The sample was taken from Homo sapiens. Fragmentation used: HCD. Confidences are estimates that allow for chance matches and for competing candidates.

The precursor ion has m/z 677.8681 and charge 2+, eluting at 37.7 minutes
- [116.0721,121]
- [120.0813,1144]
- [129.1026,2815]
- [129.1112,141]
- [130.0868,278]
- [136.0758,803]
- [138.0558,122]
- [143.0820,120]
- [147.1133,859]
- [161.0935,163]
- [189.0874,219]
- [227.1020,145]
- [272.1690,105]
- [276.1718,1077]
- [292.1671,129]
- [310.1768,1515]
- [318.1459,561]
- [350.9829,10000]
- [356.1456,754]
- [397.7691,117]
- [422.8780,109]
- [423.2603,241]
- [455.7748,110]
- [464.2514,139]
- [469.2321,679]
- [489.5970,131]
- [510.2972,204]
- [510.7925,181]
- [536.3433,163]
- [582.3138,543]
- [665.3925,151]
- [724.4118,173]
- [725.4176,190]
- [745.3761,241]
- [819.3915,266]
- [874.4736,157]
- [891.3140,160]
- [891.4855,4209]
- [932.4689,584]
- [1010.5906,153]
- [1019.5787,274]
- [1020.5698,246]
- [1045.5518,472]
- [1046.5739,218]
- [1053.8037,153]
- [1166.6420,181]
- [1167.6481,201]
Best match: STFKPEEILYK
Assignment confidence: near certain, 99%
Runners-up: none in contention
PTMs: none; Formula: C64H99N13O19; Theoretical neutral mass: 1353.7180 Da; Share of listed intensity explained: 56%; Cleavages seen: 8 of 10; Source protein: SET domain-containing protein 9 (SETD9, Q8NE22); Order taken from the database: S1-T2, P5-E6
Peaks accounted for:
- [116.0721,121] "?"
- [120.0813,1144] "Imm-F"
- [129.1026,2815] "y1-H2O"
- [129.1112,141] "?"
- [130.0868,278] "y1-NH3"
- [136.0758,803] "Imm-Y"
- [138.0558,122] "?"
- [143.0820,120] "?"
- [147.1133,859] "y1"
- [161.0935,163] "a2"
- [189.0874,219] "b2"
- [227.1020,145] "?"
- [272.1690,105] "?"
- [276.1718,1077] "?"
- [292.1671,129] "y2-H2O"
- [310.1768,1515] "y2"
- [318.1459,561] "b3-H2O"
- [350.9829,10000] "?"
- [356.1456,754] "int PEE"
- [397.7691,117] "?"
- [422.8780,109] "?"
- [423.2603,241] "y3"
- [455.7748,110] "?"
- [464.2514,139] "b4"
- [469.2321,679] "int PEEI"
- [489.5970,131] "?"
- [510.2972,204] "y8(2+)"
- [510.7925,181] "?"
- [536.3433,163] "y4"
- [582.3138,543] "int PEEIL"
- [665.3925,151] "y5"
- [724.4118,173] "?"
- [725.4176,190] "?"
- [745.3761,241] "int PEEILY"
- [819.3915,266] "b7"
- [874.4736,157] "?"
- [891.3140,160] "?"
- [891.4855,4209] "y7"
- [932.4689,584] "b8"
- [1010.5906,153] "?"
- [1019.5787,274] "y8"
- [1020.5698,246] "?"
- [1045.5518,472] "b9"
- [1046.5739,218] "?"
- [1053.8037,153] "?"
- [1166.6420,181] "y9"
- [1167.6481,201] "y9 iso1"